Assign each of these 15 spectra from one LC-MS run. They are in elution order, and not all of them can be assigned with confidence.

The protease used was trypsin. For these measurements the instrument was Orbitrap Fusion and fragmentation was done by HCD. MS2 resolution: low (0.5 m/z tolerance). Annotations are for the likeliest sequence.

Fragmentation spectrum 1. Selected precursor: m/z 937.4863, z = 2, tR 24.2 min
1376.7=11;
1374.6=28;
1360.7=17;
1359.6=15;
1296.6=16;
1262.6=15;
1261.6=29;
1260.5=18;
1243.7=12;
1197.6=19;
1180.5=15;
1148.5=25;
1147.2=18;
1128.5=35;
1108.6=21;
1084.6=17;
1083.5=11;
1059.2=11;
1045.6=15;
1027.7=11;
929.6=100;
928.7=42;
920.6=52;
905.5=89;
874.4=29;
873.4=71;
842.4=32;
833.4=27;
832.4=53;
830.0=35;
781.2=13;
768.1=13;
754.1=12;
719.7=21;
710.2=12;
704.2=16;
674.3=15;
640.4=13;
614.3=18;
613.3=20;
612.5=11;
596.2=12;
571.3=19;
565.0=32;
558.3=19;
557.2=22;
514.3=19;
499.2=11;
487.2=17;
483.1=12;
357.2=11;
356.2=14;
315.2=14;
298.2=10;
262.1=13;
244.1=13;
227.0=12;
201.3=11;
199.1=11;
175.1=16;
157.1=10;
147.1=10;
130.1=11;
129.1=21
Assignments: 157.1 = y1-H2O; 175.1 = y1; 298.2 = b3-NH3; 315.2 = b3; 514.3 = b5; 557.2 = y5; 596.2 = b6-NH3; 613.3 = b6; 704.2 = y6; 832.4 = y7; 833.4 = y7 13C; 1260.5 = y11; 1359.6 = y12
First choice: LSNAQVIDVTKM(ox)PNNGR at M+1
How sure: 0.98
Competing matches: none in contention
PTMs: oxidation on M12
Molecular formula: C77H133N25O27S
Explained intensity: 18%

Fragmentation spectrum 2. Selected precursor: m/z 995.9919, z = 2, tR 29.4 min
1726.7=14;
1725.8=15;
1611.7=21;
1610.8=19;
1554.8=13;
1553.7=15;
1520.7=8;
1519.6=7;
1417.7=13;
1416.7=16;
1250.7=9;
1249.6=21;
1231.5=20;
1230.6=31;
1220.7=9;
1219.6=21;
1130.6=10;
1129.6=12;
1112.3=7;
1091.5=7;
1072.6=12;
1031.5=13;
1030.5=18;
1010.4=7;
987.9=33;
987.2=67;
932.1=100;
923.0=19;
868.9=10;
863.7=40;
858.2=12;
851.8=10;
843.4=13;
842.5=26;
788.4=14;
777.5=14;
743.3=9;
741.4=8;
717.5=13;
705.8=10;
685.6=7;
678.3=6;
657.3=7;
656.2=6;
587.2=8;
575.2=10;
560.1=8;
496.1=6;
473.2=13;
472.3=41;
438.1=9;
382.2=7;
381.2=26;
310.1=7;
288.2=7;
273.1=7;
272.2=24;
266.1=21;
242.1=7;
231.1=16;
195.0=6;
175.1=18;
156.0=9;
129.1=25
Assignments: 175.1 = y1; 266.1 = b2; 272.2 = y2; 381.2 = b3; 382.2 = b3 13C; 438.1 = b4; 472.3 = y4; 473.2 = y4 13C; 575.2 = b5; 587.2 = y5; 656.2 = y6-H2O; 657.3 = y6-NH3; 743.3 = b6-H2O; 777.5 = y13^2; 788.4 = y7; 863.7 = y15^2; 923.0 = y16-H2O^2; 932.1 = y16^2; 987.2 = prec-H2O^2; 1030.5 = y9; 1031.5 = y9 13C; 1129.6 = y10; 1130.6 = y10 13C; 1230.6 = y11; 1231.5 = y11 13C; 1416.7 = y12; 1417.7 = y12 13C; 1519.6 = b13; 1553.7 = y13; 1554.8 = y13 13C; 1610.8 = y14; 1611.7 = y14 13C; 1725.8 = y15; 1726.7 = y15 13C
First choice: KHN(deam)GHWTVELNSDSIPR
How sure: 0.95
Competing matches: none in contention
PTMs: deamidation on N3
Molecular formula: C86H131N27O28
Explained intensity: 66%

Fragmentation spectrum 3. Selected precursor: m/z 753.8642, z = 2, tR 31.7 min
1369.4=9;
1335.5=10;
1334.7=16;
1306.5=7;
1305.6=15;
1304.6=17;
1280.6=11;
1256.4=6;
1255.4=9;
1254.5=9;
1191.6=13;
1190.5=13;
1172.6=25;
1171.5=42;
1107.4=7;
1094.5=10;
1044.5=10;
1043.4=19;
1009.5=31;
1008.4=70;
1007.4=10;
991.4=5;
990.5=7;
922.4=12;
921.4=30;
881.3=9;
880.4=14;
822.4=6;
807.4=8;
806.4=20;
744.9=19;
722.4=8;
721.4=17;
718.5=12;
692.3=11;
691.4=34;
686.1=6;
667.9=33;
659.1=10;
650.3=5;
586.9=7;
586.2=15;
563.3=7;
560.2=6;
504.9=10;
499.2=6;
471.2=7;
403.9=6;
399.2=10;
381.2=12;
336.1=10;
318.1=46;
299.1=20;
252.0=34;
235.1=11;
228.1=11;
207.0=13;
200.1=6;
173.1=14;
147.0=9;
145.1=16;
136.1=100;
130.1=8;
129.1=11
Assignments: 129.1 = y1-H2O; 136.1 = imm. Y; 145.1 = a2; 147.0 = y1; 173.1 = b2; 299.1 = y3-H2O; 318.1 = b3-H2O; 336.1 = b3; 403.9 = y7^2; 471.2 = a4; 499.2 = b4; 504.9 = y9^2; 560.2 = b9^2; 586.2 = b5; 667.9 = y11^2; 691.4 = y6; 692.3 = y6 13C; 718.5 = y12^2; 744.9 = prec-H2O^2; 806.4 = y7; 807.4 = y7 13C; 921.4 = y8; 922.4 = y8 13C; 990.5 = y9-H2O; 1008.4 = y9; 1009.5 = y9 13C; 1171.5 = y10; 1172.6 = y10 13C; 1190.5 = b10; 1334.7 = y11; 1335.5 = y11 13C
First choice: ATYYSN(deam)DFRAGLK
How sure: 0.95
Competing matches: none in contention
PTMs: deamidation on N6
Molecular formula: C68H99N17O22
Explained intensity: 66%

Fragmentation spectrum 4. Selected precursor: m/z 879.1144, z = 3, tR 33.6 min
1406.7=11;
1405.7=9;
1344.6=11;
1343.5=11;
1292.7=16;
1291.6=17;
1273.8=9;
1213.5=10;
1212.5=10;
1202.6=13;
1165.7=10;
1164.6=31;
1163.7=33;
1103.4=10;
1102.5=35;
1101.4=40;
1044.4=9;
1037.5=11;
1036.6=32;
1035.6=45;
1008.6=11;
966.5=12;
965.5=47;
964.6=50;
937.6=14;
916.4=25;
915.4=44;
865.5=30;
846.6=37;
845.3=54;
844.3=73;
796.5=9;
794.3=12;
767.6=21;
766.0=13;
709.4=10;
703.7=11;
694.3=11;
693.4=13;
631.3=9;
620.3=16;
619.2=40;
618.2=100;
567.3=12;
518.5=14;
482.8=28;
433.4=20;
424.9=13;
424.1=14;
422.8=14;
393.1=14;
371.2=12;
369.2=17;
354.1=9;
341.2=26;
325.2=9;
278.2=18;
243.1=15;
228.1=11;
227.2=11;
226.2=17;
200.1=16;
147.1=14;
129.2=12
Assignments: 129.2 = y1-H2O; 147.1 = y1; 278.2 = y2; 341.2 = a3; 369.2 = b3; 393.1 = y3; 422.8 = y7^2; 433.4 = b8^2; 482.8 = b9^2; 518.5 = b10^2; 618.2 = y5; 619.2 = y5 13C; 693.4 = b6; 703.7 = b13^2; 767.6 = b14^2; 794.3 = b7; 844.3 = y7; 865.5 = b8; 915.4 = y8; 916.4 = y8 13C; 964.6 = b9; 1035.6 = b10; 1036.6 = b10 13C; 1044.4 = y9; 1101.4 = y10; 1102.5 = y10 13C; 1163.7 = b11; 1202.6 = y22-H2O^2; 1212.5 = y11-NH3; 1291.6 = b12; 1292.7 = b12 13C; 1343.5 = y12; 1344.6 = y12 13C; 1405.7 = b13
First choice: VLRPQVTAVAQQNQGEAPEPQDMK at M+1
How sure: 0.75
Competing matches: none in contention

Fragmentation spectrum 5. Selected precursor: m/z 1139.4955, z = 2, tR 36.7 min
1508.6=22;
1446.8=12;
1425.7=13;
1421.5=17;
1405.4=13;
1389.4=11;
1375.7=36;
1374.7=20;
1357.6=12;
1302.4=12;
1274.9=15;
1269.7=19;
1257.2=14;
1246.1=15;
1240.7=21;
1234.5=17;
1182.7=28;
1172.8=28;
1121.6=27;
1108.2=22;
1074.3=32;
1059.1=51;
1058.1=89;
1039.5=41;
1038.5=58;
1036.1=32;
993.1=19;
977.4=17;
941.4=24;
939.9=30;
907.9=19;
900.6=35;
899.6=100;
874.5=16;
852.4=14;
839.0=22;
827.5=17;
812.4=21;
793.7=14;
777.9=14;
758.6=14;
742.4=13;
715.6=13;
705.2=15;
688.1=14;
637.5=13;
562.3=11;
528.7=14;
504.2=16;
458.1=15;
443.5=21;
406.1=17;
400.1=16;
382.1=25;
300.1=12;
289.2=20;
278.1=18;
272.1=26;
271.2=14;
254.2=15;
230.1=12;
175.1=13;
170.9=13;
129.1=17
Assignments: 129.1 = y1-H2O; 170.9 = b2; 254.2 = b3-H2O; 272.1 = b3; 278.1 = y2; 382.1 = b4-H2O; 400.1 = b4; 406.1 = y3; 742.4 = a8; 812.4 = y6; 939.9 = y16^2; 941.4 = y7; 1421.5 = y11; 1508.6 = y12
First choice: LGTQPDSASSTYQ(deam)ENYEQMK
How sure: 0.85
Competing matches: none in contention
PTMs: deamidation on Q13
Molecular formula: C95H144N24O39S
Explained intensity: 19%

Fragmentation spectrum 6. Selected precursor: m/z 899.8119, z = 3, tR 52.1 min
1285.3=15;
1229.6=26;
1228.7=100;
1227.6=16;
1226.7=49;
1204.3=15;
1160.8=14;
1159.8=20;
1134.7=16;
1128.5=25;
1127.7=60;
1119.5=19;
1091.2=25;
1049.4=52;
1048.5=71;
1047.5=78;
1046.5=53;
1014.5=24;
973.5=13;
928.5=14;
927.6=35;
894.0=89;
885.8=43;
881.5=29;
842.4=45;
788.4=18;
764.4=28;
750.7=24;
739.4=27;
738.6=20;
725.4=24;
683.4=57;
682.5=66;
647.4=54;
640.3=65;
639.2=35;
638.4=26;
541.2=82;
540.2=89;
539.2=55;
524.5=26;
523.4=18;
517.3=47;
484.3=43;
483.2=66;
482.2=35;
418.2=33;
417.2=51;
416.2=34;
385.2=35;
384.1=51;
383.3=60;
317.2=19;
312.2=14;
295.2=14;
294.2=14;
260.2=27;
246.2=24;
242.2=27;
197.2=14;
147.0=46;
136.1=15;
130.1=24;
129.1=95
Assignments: 129.1 = y1-H2O; 147.0 = y1; 242.2 = b2; 246.2 = y2; 312.2 = b3-NH3; 317.2 = y3; 517.3 = y5; 638.4 = y17^3; 764.4 = y14^2; 842.4 = b15^2; 885.8 = b16^2; 894.0 = prec-H2O^3; 927.6 = y9; 928.5 = y9 13C; 1014.5 = y10; 1091.2 = b20^2; 1127.7 = y21^2; 1134.7 = b21^2 or y11-NH3; 1226.7 = b23^2; 1228.7 = y23^2; 1285.3 = y24^2
First choice: KISN(deam)GEGVERVFQTHSPVVDSIAVK
How sure: 0.85
Competing matches: none in contention
PTMs: deamidation on N4
Molecular formula: C118H193N33O39
Explained intensity: 34%

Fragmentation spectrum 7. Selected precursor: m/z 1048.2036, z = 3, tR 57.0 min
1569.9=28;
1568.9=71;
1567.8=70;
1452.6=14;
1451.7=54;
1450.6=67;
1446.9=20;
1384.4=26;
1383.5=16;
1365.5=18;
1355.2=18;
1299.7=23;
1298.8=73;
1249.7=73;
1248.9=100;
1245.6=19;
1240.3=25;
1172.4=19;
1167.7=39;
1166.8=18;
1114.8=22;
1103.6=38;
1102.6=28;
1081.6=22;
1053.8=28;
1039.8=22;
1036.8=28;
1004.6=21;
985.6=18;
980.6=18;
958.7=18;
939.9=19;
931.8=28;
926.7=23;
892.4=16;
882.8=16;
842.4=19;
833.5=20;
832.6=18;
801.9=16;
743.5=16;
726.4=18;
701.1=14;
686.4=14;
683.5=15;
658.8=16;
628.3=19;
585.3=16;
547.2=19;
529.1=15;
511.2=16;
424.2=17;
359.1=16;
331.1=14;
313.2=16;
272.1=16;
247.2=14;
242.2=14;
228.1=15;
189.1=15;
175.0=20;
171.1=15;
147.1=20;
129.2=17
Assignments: no assignments
First choice: none found

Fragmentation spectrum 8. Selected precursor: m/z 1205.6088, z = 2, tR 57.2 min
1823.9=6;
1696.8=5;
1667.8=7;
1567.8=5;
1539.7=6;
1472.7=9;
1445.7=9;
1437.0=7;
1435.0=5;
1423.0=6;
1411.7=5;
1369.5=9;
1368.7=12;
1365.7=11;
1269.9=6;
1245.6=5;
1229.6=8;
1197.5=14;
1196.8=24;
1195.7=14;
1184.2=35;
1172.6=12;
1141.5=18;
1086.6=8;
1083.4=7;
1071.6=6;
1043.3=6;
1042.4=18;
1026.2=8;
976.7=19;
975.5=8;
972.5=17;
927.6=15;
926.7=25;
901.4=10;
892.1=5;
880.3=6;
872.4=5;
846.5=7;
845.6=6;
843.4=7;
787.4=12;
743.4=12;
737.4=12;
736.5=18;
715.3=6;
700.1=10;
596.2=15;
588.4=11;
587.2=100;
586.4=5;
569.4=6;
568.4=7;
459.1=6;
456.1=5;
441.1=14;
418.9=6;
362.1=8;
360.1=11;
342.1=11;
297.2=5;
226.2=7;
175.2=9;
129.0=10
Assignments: 129.0 = y1-H2O; 342.1 = b3-H2O; 360.1 = b3; 362.1 = y4; 441.1 = b4-H2O; 459.1 = b4; 587.2 = y6; 588.4 = y6 13C; 596.2 = b5; 715.3 = a6; 743.4 = b6; 787.4 = y8; 843.4 = a7; 901.4 = y9; 972.5 = y10; 976.7 = y19^2; 1026.2 = y20^2; 1042.4 = b9; 1043.3 = b9 13C; 1071.6 = y11; 1172.6 = y12; 1196.8 = prec-H2O^2; 1368.7 = y14; 1369.5 = y14 13C; 1539.7 = y16; 1667.8 = y17; 1823.9 = b17
First choice: (carb)-SQTVHFQGNPVTVANSIPQAGSK
How sure: 0.80
Competing matches: none in contention

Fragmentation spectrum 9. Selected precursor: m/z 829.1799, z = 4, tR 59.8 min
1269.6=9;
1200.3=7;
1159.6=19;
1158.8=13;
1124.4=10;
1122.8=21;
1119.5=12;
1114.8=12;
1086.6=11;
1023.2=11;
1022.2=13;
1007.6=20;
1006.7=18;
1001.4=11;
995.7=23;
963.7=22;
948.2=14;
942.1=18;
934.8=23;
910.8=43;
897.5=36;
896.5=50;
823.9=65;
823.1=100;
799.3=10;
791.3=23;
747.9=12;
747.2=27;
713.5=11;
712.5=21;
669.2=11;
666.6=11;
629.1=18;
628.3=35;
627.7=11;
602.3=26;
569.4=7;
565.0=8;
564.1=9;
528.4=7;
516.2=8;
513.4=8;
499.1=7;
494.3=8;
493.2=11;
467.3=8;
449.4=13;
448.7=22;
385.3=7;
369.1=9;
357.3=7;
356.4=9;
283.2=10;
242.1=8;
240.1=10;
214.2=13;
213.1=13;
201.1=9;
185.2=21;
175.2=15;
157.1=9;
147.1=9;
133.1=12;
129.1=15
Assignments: 129.1 = a2 or y1-H2O; 147.1 = y1; 157.1 = b2; 628.3 = b6; 712.5 = y7; 713.5 = y7 13C; 799.3 = y8; 823.1 = y24-H2O^3; 896.5 = y9; 897.5 = y9 13C; 995.7 = y10; 1022.2 = y20^2; 1269.6 = b12
First choice: VGDKVEAEQSLITVEGDKASMEVPSPQAGIVK at M+2
How sure: 0.60
Competing matches: VGDKVEAEQ(deam)SLITVEGDKASMEVPSPQAGIVK at M+1 [0.25]
A deamidated peptide is hard to tell from a heavier isotope of the unmodified one.

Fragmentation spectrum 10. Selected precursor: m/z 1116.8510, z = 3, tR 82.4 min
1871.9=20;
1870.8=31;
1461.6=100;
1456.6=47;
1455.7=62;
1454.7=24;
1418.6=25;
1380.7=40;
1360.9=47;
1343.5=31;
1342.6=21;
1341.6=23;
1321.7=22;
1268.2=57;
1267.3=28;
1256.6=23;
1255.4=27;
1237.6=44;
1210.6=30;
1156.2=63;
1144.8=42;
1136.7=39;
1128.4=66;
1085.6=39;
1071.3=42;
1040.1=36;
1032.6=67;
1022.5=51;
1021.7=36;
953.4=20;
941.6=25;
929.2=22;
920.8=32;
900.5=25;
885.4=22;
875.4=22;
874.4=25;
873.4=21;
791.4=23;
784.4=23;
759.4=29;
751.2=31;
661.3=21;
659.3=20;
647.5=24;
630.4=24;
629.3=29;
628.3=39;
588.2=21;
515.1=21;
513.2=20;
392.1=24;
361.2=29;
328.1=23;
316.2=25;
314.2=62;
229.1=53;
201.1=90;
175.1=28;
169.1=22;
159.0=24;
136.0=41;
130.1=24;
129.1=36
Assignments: 136.0 = imm. Y; 159.0 = imm. W; 201.1 = b2; 314.2 = b3; 513.2 = y4; 628.3 = b6; 661.3 = y11^2; 929.2 = b8; 1022.5 = y18^2; 1071.3 = y19^2; 1144.8 = y20^2; 1156.2 = b21-H2O^2; 1210.6 = y21^2; 1268.2 = y22^2; 1321.7 = y11; 1341.6 = b24-NH3^2 or b24-H2O^2; 1360.9 = y23^2; 1418.6 = b25^2 or y24^2; 1461.6 = y25^2
First choice: AEILSNWN(deam)MFVGSQATNYGEDLTRHHDEL
How sure: 0.50
Competing matches: AEILSN(deam)WNMFVGSQATNYGEDLTRHHDEL [0.25]; AEILSNWNMFVGSQATNYGEDLTRHHDEL at M+1 [0.15]
A deamidated peptide is hard to tell from a heavier isotope of the unmodified one.

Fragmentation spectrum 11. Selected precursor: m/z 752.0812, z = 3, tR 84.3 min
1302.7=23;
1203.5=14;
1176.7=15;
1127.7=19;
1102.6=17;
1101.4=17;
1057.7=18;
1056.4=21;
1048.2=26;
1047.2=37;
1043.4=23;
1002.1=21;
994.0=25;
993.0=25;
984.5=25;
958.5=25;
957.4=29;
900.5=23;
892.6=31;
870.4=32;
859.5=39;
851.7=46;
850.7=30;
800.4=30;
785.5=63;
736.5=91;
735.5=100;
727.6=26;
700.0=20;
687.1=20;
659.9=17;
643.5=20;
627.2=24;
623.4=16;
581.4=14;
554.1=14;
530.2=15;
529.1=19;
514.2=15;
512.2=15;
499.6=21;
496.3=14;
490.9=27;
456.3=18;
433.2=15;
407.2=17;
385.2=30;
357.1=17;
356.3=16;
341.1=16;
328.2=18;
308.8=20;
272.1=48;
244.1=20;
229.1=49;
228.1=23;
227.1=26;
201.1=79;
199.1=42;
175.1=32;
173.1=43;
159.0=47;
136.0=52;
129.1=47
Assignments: 175.1 = y1; 229.1 = b2-NH3 or y4^2; 272.1 = y2; 308.8 = b5^2; 357.1 = b3-NH3; 385.2 = y3; 456.3 = y4; 627.2 = y5; 800.4 = b7; 870.4 = y7; 957.4 = y8; 1056.4 = y9
First choice: MNKEILAVVEAVSNEK(carb)ALPR
How sure: 0.85
Competing matches: none in contention
PTMs: carbamylation on K16
Molecular formula: C97H168N28O31S
Explained intensity: 19%

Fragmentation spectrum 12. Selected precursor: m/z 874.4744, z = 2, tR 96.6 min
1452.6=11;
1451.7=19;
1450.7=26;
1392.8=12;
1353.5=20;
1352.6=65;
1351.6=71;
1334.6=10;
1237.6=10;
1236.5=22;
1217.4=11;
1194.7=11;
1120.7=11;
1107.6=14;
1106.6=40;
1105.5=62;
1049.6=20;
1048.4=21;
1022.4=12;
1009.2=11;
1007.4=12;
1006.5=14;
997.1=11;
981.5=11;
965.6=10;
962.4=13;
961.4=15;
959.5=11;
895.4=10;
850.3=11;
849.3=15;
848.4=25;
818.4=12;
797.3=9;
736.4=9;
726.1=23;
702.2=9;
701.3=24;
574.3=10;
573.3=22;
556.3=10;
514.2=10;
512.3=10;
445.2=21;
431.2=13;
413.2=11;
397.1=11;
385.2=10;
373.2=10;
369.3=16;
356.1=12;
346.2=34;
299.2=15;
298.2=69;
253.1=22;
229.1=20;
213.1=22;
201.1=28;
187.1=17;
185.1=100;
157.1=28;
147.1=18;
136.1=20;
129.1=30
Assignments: 129.1 = y1-H2O; 147.1 = y1; 157.1 = a2; 185.1 = b2; 298.2 = b3; 346.2 = y3; 369.3 = a4; 397.1 = b4; 445.2 = y4; 512.3 = b5; 556.3 = y5-NH3; 573.3 = y5; 574.3 = y5 13C; 701.3 = y6; 702.2 = y6 13C; 726.1 = y13^2; 848.4 = y7; 849.3 = y7 13C; 961.4 = y8; 1048.4 = y9; 1105.5 = y10; 1106.6 = y10 13C; 1236.5 = y11; 1237.6 = y11 13C; 1334.6 = y12-NH3; 1351.6 = y12; 1352.6 = y12 13C; 1450.7 = y13; 1451.7 = y13 13C
First choice: IAIVN(deam)MGSLFQQVAQK
How sure: 0.90
Competing matches: IAIVNMGSLFQ(deam)QVAQK [0.05]
Positional isomers that this scan does not fully resolve.
PTMs: deamidation on N5
Molecular formula: C78H130N20O23S
Explained intensity: 64%

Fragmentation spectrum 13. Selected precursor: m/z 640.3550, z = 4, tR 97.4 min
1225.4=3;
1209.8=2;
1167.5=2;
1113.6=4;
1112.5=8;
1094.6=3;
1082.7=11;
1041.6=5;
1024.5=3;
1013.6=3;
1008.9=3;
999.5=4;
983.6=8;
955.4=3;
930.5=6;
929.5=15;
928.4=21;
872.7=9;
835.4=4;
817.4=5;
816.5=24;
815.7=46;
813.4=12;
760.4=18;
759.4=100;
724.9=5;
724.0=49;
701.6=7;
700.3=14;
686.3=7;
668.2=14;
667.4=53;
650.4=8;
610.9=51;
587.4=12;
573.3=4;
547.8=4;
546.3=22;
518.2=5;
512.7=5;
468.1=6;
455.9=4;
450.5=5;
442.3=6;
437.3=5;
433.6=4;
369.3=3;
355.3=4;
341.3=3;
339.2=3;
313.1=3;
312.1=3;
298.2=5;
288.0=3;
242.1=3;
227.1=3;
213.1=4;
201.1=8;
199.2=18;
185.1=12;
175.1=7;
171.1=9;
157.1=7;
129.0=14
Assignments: 157.1 = y1-H2O; 175.1 = y1; 242.1 = b2; 437.3 = y3; 546.3 = y9^2; 547.8 = b11-H2O^2; 610.9 = y10^2; 650.4 = y5; 667.4 = y11^2; 700.3 = b7; 724.0 = y12^2; 759.4 = y13^2; 815.7 = y22^3 or y14^2; 872.7 = y15^2; 928.4 = b9; 929.5 = b9 13C; 1024.5 = b10-NH3; 1041.6 = b10; 1094.6 = b11-H2O; 1112.5 = b11; 1113.6 = b11 13C
First choice: LKGNTGEN(deam)LLALLEGRLDNVVYR
How sure: 0.55
Competing matches: LKGN(deam)TGENLLALLEGRLDNVVYR [0.40]
Positional isomers that this scan does not fully resolve.

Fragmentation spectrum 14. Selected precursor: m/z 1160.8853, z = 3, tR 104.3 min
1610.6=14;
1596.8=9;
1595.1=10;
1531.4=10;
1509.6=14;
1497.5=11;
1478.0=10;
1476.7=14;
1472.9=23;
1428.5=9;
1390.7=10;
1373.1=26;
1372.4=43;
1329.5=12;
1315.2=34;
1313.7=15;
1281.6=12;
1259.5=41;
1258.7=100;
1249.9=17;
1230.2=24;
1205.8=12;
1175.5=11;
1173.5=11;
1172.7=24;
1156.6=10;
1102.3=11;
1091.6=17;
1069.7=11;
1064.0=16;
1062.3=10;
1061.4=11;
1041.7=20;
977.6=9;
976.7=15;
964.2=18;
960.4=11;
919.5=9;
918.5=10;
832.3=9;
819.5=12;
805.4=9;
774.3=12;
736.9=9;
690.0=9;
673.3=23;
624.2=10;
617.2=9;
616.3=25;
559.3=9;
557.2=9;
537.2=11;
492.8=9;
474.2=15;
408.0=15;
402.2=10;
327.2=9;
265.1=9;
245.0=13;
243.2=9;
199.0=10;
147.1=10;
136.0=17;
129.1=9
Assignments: 136.0 = imm. Y; 147.1 = y1; 265.1 = a2; 408.0 = b3; 537.2 = b4; 624.2 = b5; 918.5 = y8; 964.2 = b8; 1041.7 = y18^2; 1172.7 = y20^2; 1230.2 = y21^2; 1258.7 = y22^2; 1281.6 = y11 or b22^2; 1315.2 = y23^2; 1372.4 = y24^2; 1428.5 = y25^2; 1509.6 = b13-H2O; 1596.8 = y14
First choice: YEDESLNLGDYVEDQIESVTFDRITTQTAK at M+1
How sure: 0.98
Competing matches: none in contention
PTMs: none
Molecular formula: C150H231N37O58
Explained intensity: 40%

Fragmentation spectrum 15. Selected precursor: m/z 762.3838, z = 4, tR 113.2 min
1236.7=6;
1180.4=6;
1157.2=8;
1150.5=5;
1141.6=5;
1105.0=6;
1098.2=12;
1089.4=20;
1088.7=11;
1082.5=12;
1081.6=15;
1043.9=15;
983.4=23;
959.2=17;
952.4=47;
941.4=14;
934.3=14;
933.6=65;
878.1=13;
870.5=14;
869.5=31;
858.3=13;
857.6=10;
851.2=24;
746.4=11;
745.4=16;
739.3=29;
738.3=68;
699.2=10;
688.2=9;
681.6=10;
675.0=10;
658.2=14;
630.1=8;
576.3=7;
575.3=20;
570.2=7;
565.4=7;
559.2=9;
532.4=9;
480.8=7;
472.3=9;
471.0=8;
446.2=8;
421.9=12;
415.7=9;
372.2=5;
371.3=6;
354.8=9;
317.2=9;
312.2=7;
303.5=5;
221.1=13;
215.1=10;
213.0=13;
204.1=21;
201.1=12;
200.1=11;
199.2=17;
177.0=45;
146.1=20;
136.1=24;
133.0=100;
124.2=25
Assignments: 136.1 = imm. Y; 204.1 = y2; 317.2 = y3; 446.2 = y4; 472.3 = b4; 559.2 = b5; 575.3 = y5; 576.3 = y5 13C; 658.2 = b6; 738.3 = y6; 739.3 = y6 13C; 745.4 = b7; 851.2 = y7; 858.3 = b8; 869.5 = b16^2; 933.6 = b17^2; 941.4 = b9-H2O; 952.4 = y8; 959.2 = b9 or y25^3; 983.4 = b18^2; 1043.9 = y18^2; 1081.6 = y9; 1082.5 = y9 13C; 1098.2 = b20^2; 1180.4 = y10
First choice: GNYHSVSITINATHIEQVETLYEELGK at M+1
How sure: 0.85
Competing matches: none in contention
PTMs: none
Molecular formula: C134H209N35O46
Explained intensity: 50%